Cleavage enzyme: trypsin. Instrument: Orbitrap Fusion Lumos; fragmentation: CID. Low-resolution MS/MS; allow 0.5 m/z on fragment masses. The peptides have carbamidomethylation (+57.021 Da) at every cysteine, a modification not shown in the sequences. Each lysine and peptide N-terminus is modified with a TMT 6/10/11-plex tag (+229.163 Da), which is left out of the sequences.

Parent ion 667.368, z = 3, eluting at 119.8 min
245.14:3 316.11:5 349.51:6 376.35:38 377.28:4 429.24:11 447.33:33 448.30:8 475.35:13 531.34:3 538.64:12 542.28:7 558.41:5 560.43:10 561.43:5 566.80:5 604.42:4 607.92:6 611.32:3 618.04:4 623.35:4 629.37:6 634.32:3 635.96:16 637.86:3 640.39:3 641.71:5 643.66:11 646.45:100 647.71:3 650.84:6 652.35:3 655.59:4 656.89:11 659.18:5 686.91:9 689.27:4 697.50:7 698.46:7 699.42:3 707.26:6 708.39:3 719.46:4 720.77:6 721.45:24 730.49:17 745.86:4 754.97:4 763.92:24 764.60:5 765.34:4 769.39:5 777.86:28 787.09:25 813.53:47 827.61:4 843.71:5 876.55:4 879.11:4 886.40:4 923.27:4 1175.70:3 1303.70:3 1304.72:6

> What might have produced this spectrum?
{"QM[Oxidation]ELEQAVEHIAK": "99%"}

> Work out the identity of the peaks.
376.35 y1 | 377.28 y1 isotope | 429.24 y2-H2O | 447.33 y2 | 448.30 y2 isotope | 538.64 b7(2+) | 560.43 y3 | 634.32 b3 | 643.66 b9-H2O(2+) | 652.35 b9(2+) | 697.50 y4 | 730.49 b4-NH3 | 777.86 b11(2+) | 876.55 b5 | 1303.70 b9

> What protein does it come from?
Msx2-interacting protein (SPEN, Q96T58), residues 2168 to 2180.

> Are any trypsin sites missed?
No missed cleavages.